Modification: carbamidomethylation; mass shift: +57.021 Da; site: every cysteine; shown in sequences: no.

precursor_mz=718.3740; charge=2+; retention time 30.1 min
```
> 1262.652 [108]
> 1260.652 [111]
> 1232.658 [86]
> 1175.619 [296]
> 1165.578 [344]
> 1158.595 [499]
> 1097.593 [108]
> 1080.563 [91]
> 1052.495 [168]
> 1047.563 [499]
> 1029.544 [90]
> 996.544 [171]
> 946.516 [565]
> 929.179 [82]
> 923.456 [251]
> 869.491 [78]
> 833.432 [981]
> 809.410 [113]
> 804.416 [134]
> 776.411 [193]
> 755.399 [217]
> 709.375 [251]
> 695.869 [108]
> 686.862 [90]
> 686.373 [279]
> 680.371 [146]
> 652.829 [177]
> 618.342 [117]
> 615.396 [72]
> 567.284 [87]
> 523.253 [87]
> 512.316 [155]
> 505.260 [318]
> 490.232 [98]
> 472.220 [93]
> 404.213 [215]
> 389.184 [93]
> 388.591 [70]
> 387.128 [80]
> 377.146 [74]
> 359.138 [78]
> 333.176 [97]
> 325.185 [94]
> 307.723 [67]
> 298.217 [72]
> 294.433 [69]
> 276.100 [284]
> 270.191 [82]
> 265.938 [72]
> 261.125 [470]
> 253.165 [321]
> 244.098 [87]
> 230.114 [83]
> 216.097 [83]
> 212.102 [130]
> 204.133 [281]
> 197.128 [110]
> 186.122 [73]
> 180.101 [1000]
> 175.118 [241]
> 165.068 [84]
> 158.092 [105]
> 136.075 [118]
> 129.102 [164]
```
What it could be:
1. IM(+15.99)QTLGGTITAEGK | firm, 99%
PTMs: oxidation on M2
Molecular formula: C60H106N16O22S
Precursor mass error: -3.7 ppm
Cleavages seen: 10 of 13
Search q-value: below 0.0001
Protein: histidine kinase (Fjoh_3820, A5FD80)
Location: 722-735
Species: Flavobacterium johnsoniae
Observed mass: 1434.733 Da
Labelled peaks:
```
> 1262.652 [108] = unknown
> 1260.652 [111] = unknown
> 1232.658 [86] = unknown
> 1175.619 [296] = y_12
> 1165.578 [344] = unknown
> 1158.595 [499] = y_12-NH3
> 1097.593 [108] = unknown
> 1080.563 [91] = unknown
> 1052.495 [168] = unknown
> 1047.563 [499] = y_11
> 1029.544 [90] = y_11-H2O
> 996.544 [171] = unknown
> 946.516 [565] = y_10
> 929.179 [82] = unknown
> 923.456 [251] = unknown
> 869.491 [78] = unknown
> 833.432 [981] = y_9
> 809.410 [113] = unknown
> 804.416 [134] = unknown
> 776.411 [193] = y_8
> 755.399 [217] = unknown
> 709.375 [251] = precursor-H2O++
> 695.869 [108] = unknown
> 686.862 [90] = unknown
> 686.373 [279] = precursor-CH4SO++
> 680.371 [146] = unknown
> 652.829 [177] = y_13-H2O++
> 618.342 [117] = y_6
> 615.396 [72] = unknown
> 567.284 [87] = unknown
> 523.253 [87] = unknown
> 512.316 [155] = unknown
> 505.260 [318] = y_5
> 490.232 [98] = b_4
> 472.220 [93] = b_4-H2O
> 404.213 [215] = y_4
> 389.184 [93] = b_3
> 388.591 [70] = unknown
> 387.128 [80] = unknown
> 377.146 [74] = internal-M(+15.99)QT
> 359.138 [78] = internal-M(+15.99)QT-H2O
> 333.176 [97] = y_3
> 325.185 [94] = b_3-CH4SO
> 307.723 [67] = unknown
> 298.217 [72] = unknown
> 294.433 [69] = unknown
> 276.100 [284] = internal-M(+15.99)Q
> 270.191 [82] = unknown
> 265.938 [72] = unknown
> 261.125 [470] = b_2
> 253.165 [321] = unknown
> 244.098 [87] = unknown
> 230.114 [83] = internal-QT
> 216.097 [83] = internal-GGT
> 212.102 [130] = internal-QT-H2O
> 204.133 [281] = y_2
> 197.128 [110] = b_2-CH4SO
> 186.122 [73] = y_2-H2O
> 180.101 [1000] = unknown
> 175.118 [241] = unknown
> 165.068 [84] = unknown
> 158.092 [105] = unknown
> 136.075 [118] = unknown
> 129.102 [164] = y_1-H2O
```

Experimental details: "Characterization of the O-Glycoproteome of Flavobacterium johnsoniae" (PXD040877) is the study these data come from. Sample from Flavobacterium johnsoniae UW101. Proteins were proteolysed with trypsin. Source instrument: Orbitrap Fusion Lumos.